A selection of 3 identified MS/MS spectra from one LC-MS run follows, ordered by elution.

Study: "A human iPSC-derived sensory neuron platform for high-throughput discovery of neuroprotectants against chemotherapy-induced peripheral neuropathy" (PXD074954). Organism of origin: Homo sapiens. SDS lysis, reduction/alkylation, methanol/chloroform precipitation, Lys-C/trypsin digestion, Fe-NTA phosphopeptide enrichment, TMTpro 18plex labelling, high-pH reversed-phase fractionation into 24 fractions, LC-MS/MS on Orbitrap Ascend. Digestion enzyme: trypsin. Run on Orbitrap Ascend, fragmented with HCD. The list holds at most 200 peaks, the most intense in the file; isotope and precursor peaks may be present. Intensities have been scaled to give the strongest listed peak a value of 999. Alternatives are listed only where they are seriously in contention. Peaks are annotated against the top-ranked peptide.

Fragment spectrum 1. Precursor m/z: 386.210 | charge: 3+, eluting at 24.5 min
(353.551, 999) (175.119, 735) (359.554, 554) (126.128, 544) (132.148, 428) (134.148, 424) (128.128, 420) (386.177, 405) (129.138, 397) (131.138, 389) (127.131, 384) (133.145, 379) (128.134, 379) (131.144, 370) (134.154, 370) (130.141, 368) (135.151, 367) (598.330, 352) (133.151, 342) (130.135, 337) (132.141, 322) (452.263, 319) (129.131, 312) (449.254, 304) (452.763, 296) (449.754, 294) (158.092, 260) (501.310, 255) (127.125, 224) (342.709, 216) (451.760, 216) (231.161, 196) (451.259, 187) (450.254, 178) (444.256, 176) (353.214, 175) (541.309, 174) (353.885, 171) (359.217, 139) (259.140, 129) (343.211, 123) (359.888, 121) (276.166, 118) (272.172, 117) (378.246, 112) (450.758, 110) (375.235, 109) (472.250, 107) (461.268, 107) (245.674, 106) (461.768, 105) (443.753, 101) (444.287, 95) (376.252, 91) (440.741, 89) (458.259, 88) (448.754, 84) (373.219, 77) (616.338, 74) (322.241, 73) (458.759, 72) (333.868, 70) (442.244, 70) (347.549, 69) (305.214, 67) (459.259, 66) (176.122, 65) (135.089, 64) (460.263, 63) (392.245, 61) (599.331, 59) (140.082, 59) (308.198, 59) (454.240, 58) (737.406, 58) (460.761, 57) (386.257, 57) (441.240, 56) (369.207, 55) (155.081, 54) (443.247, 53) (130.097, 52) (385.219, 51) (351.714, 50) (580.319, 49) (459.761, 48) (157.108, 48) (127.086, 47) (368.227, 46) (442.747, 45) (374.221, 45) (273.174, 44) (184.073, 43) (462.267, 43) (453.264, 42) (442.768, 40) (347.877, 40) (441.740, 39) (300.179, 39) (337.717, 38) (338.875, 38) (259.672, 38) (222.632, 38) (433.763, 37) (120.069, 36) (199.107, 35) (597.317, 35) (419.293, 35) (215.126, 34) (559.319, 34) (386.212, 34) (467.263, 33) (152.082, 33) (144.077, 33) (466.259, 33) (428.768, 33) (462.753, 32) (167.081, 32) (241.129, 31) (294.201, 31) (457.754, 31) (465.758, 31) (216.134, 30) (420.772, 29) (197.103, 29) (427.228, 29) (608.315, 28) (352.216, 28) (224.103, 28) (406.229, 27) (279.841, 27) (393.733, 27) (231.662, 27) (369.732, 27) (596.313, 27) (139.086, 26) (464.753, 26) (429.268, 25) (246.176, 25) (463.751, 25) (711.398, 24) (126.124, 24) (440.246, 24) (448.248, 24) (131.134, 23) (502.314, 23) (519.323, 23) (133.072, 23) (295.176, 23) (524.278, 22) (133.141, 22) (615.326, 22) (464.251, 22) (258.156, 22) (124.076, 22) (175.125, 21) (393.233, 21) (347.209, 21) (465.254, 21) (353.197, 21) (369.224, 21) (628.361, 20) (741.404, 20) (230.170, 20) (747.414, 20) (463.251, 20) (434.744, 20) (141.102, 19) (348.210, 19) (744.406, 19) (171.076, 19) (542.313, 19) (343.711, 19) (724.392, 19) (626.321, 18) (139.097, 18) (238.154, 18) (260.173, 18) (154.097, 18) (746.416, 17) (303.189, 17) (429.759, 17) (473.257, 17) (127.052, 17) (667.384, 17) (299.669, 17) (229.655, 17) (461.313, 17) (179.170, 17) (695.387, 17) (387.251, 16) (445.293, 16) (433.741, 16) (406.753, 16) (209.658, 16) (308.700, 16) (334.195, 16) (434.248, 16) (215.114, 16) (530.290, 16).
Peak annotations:
m/z 175.119: y1 +R
m/z 276.166: y2 +T
m/z 375.235: y3 +V
m/z 461.313: b1 +(+304.21)-R
m/z 231.161: b1++
m/z 259.672: b2++ +G
m/z 308.198: b3++ +P
m/z 157.108: y1-H2O
m/z 158.092: y1-NH3
m/z 258.156: y2-H2O
m/z 259.140: y2-NH3
m/z 444.256: y4-H3PO4
m/z 222.632: y4-H3PO4++
m/z 541.309: y5-H3PO4
m/z 598.330: y6-H3PO4
m/z 299.669: y6-H3PO4++
m/z 501.310: b2-NH3
m/z 342.709: b4-H3PO4++
m/z 392.245: b5-H3PO4++
m/z 442.768: b6-H3PO4++
m/z 353.551: parent-H3PO4+++
m/z 386.212: parent+++
m/z 127.086: internal-GP-CO
m/z 155.081: internal-GP
m/z 305.214: whole tag
m/z 126.124: tag reporter
m/z 126.128: tag reporter
m/z 127.125: tag reporter
m/z 127.131: tag reporter
m/z 128.128: tag reporter
m/z 128.134: tag reporter
m/z 129.131: tag reporter
m/z 129.138: tag reporter
m/z 130.135: tag reporter
m/z 130.141: tag reporter
m/z 131.134: tag reporter
m/z 131.138: tag reporter
m/z 131.144: tag reporter
m/z 132.141: tag reporter
m/z 132.148: tag reporter
m/z 133.141: tag reporter
m/z 133.145: tag reporter
m/z 133.151: tag reporter
m/z 134.148: tag reporter
m/z 134.154: tag reporter
m/z 135.151: tag reporter
m/z 176.122: y1 iso1
m/z 231.662: b1++ iso1
m/z 260.173: b2++ iso1
m/z 308.700: b3++ iso1
m/z 343.211: b4-H3PO4++ iso1
m/z 343.711: b4-H3PO4++ iso2
m/z 353.885: parent-H3PO4+++ iso1
m/z 502.314: b2-NH3 iso1
m/z 542.313: y5-H3PO4 iso1
m/z 599.331: y6-H3PO4 iso1
Suggested sequence: (+304.21)-RGPS(+79.97)VTR
How sure: 0.98

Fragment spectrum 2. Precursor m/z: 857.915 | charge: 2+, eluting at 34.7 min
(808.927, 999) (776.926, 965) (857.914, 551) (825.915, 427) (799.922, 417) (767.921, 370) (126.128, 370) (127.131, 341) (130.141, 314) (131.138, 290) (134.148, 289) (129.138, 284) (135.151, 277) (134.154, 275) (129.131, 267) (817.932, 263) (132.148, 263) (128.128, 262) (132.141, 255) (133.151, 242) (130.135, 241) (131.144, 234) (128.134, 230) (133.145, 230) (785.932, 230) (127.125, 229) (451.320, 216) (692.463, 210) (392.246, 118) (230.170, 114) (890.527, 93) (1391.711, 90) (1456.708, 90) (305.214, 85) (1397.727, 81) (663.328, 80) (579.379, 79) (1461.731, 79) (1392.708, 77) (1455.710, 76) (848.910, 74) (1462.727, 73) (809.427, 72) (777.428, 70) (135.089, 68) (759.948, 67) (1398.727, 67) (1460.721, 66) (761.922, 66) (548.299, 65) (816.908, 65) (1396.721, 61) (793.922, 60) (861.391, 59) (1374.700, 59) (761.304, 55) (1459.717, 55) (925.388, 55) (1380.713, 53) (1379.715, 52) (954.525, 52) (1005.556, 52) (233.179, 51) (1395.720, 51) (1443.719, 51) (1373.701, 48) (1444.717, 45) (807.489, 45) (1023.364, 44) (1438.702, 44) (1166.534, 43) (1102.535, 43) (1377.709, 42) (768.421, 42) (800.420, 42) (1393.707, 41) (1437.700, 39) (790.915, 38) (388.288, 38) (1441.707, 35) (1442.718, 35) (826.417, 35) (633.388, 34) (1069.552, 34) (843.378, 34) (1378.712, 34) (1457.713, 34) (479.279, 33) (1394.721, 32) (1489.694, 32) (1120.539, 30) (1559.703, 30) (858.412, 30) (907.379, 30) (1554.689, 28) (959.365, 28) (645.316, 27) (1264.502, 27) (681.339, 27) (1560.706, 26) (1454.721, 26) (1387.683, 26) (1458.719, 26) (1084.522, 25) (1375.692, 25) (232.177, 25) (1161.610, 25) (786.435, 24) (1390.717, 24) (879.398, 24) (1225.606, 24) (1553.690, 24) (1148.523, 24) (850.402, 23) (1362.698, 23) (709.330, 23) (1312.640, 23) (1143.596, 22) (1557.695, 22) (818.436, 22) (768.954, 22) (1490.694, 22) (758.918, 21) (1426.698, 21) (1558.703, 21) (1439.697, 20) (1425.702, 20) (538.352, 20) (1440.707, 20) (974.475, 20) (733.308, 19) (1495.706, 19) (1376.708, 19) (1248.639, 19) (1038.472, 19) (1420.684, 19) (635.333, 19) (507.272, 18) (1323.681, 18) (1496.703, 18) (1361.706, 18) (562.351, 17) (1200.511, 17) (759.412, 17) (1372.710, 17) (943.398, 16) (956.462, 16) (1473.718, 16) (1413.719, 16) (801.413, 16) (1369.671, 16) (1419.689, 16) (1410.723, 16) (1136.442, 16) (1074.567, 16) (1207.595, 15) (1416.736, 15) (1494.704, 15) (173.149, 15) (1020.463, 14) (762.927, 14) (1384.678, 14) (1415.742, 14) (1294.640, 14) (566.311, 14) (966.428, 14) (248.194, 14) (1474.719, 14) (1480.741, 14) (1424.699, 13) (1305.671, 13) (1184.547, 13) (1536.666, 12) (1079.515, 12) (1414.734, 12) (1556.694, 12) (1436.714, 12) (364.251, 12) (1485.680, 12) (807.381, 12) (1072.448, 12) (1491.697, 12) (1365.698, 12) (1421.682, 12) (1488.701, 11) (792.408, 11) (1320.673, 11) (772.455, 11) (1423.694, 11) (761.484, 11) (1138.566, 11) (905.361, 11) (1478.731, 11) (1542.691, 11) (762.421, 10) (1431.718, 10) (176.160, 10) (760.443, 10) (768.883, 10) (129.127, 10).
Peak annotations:
m/z 451.320: y1 +K(+304.21)
m/z 579.379: y2 +Q
m/z 692.463: y3 +L
m/z 807.489: y4 +D
m/z 954.525: y5 +M(+15.99)
m/z 1069.552: y6 +D
m/z 392.246: b1 +(+304.21)-S
m/z 479.279: b2 +S
m/z 761.304: b4 +S(+79.97)D
m/z 1023.364: b6 +M(+15.99)D
m/z 1136.442: b7 +L
m/z 1264.502: b8 +Q
m/z 562.351: y2-NH3
m/z 890.527: y5-CH4SO
m/z 1005.556: y6-CH4SO
m/z 1138.566: y7-H3PO4
m/z 1225.606: y8-H3PO4
m/z 548.299: b3-H3PO4
m/z 663.328: b4-H3PO4
m/z 925.388: b6-H3PO4
m/z 959.365: b6-CH4SO
m/z 1038.472: b7-H3PO4
m/z 1072.448: b7-CH4SO
m/z 1166.534: b8-H3PO4
m/z 1200.511: b8-CH4SO
m/z 364.251: a1
m/z 733.308: a4
m/z 808.927: parent-H3PO4++
m/z 825.915: parent-CH4SO++
m/z 848.910: parent-H2O++
m/z 857.914: parent++
m/z 305.214: whole tag
m/z 126.128: tag reporter
m/z 127.125: tag reporter
m/z 127.131: tag reporter
m/z 128.128: tag reporter
m/z 128.134: tag reporter
m/z 129.127: tag reporter
m/z 129.131: tag reporter
m/z 129.138: tag reporter
m/z 130.135: tag reporter
m/z 130.141: tag reporter
m/z 131.138: tag reporter
m/z 131.144: tag reporter
m/z 132.141: tag reporter
m/z 132.148: tag reporter
m/z 133.145: tag reporter
m/z 133.151: tag reporter
m/z 134.148: tag reporter
m/z 134.154: tag reporter
m/z 135.151: tag reporter
m/z 809.427: parent-H3PO4++ iso1
m/z 826.417: parent-CH4SO++ iso1
m/z 858.412: parent++ iso1
Suggested sequence: (+304.21)-SSS(+79.97)DM(+15.99)DLQK(+304.21)
How sure: 0.98

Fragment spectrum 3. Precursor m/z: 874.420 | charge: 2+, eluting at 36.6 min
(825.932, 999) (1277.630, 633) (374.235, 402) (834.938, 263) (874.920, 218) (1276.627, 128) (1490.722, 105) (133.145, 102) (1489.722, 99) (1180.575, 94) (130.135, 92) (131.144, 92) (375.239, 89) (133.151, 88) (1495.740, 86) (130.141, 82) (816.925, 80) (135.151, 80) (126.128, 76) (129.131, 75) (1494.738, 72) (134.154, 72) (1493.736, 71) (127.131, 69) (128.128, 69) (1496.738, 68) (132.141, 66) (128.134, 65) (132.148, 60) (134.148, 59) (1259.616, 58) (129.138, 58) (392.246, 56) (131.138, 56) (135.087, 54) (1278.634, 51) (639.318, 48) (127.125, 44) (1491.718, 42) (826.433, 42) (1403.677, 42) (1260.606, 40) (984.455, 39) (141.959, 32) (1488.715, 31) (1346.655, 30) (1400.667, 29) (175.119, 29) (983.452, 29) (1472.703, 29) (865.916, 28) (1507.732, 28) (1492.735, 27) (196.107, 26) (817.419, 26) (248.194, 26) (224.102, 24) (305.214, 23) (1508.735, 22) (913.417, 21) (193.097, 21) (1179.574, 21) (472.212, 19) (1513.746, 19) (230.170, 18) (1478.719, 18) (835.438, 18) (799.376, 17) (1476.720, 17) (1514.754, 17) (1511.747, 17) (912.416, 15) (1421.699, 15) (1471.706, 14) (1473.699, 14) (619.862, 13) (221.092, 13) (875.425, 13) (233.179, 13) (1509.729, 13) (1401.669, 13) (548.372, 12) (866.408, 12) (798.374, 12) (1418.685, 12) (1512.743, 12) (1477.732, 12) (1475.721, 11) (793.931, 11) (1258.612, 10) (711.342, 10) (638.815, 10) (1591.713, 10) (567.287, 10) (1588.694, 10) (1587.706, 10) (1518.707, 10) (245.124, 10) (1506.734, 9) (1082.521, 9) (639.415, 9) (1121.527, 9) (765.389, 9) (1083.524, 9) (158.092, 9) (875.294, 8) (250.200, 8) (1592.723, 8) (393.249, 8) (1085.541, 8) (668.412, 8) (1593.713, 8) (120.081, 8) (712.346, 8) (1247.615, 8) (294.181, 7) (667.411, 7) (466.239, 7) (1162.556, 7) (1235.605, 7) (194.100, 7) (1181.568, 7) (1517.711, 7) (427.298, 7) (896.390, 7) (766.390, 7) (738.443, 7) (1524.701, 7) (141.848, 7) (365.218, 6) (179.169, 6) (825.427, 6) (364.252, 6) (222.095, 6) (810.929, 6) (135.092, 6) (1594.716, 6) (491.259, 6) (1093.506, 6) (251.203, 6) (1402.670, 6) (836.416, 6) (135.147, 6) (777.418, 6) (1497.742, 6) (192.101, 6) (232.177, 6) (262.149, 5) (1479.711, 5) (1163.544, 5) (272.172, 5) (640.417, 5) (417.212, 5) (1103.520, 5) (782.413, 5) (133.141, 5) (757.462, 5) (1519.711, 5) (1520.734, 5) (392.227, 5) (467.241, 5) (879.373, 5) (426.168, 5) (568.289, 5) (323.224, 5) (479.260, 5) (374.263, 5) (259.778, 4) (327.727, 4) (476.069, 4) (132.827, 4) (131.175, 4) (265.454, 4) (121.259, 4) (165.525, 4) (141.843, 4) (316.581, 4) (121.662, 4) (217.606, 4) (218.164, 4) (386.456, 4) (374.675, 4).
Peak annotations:
m/z 175.119: y1 +R
m/z 262.149: y2 +S
m/z 466.239: y4 +GF
m/z 567.287: y5 +T
m/z 711.342: y7 +GS
m/z 798.374: y8 +S
m/z 912.416: y9 +N
m/z 983.452: y10 +A
m/z 1082.521: y11 +V
m/z 1179.574: y12 +P
m/z 1276.627: y13 +P
m/z 638.815: y13++
m/z 472.212: b1 +(+304.21)-S(+79.97)
m/z 765.389: b4 +PPV
m/z 836.416: b5 +A
m/z 158.092: y1-NH3
m/z 245.124: y2-NH3
m/z 1162.556: y12-NH3
m/z 1258.612: y13-H2O
m/z 667.411: b4-H3PO4
m/z 738.443: b5-H3PO4
m/z 1163.544: b9-H2O
m/z 825.427: parent-H3PO4++
m/z 120.081: imm F
m/z 305.214: whole tag
m/z 126.128: tag reporter
m/z 127.125: tag reporter
m/z 127.131: tag reporter
m/z 128.128: tag reporter
m/z 128.134: tag reporter
m/z 129.131: tag reporter
m/z 129.138: tag reporter
m/z 130.135: tag reporter
m/z 130.141: tag reporter
m/z 131.138: tag reporter
m/z 131.144: tag reporter
m/z 132.141: tag reporter
m/z 132.148: tag reporter
m/z 133.141: tag reporter
m/z 133.145: tag reporter
m/z 133.151: tag reporter
m/z 134.148: tag reporter
m/z 134.154: tag reporter
m/z 135.147: tag reporter
m/z 135.151: tag reporter
m/z 568.289: y5 iso1
m/z 712.346: y7 iso1
m/z 766.390: b4 iso1
m/z 1083.524: y11 iso1
Suggested sequence: (+304.21)-S(+79.97)PPVANSGSTGFSR
How sure: 0.90